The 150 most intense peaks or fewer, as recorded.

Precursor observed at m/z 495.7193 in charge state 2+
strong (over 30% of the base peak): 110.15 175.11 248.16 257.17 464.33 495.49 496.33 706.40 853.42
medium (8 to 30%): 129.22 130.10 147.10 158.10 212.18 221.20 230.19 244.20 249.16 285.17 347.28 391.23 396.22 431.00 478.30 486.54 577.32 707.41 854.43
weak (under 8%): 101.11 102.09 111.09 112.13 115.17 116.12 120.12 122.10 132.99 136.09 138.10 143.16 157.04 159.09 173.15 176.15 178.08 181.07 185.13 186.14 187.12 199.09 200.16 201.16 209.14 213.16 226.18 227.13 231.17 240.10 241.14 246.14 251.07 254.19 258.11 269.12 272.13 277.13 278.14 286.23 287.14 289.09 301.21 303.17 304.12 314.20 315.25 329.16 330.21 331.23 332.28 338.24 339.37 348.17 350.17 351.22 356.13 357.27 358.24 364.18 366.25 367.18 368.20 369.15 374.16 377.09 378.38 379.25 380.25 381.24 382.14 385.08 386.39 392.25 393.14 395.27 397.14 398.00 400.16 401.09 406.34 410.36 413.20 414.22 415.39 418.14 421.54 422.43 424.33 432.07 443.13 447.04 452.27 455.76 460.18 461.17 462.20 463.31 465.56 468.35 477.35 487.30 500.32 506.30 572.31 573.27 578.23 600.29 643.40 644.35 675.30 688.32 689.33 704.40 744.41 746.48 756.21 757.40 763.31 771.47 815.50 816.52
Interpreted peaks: 175.11 is y1 +R, 304.12 is y2 +E, 391.23 is y3 +S, 506.30 is y4 +D, 577.32 is y5 +A, 706.40 is y6 +E, 853.42 is y7 +F, 285.17 is b2 +HF, 414.22 is b3 +E, 600.29 is b5 +AD, 158.10 is y1-17, 688.32 is y6-18, 396.22 is b3-18, 257.17 is a2, 120.12 is imm F, 392.25 is y3 isotope, 578.23 is y5 isotope, 707.41 is y6 isotope, 854.43 is y7 isotope
Proposed peptide: HFEADSER, 0.99
Modified residues: none | Chemical formula: C41H59N13O16 | Mass error: +3.8 ppm | Intensity explained: 25% | Observed mass: 989.424 Da

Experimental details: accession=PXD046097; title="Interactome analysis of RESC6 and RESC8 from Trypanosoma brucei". The sample was obtained from Trypanosoma brucei. Sample conditions: strain: procyclic form 29-13; material: mitochondrial extract; extract: streptavidin pulldown of biotinylated proteins; genotype: RESC8-TurboID, RESC14 RNAi. Proteolysis: trypsin. The fragmentation method was HCD, and the measurements were made on Orbitrap Fusion Lumos. MS2 resolution: low (0.5 m/z tolerance).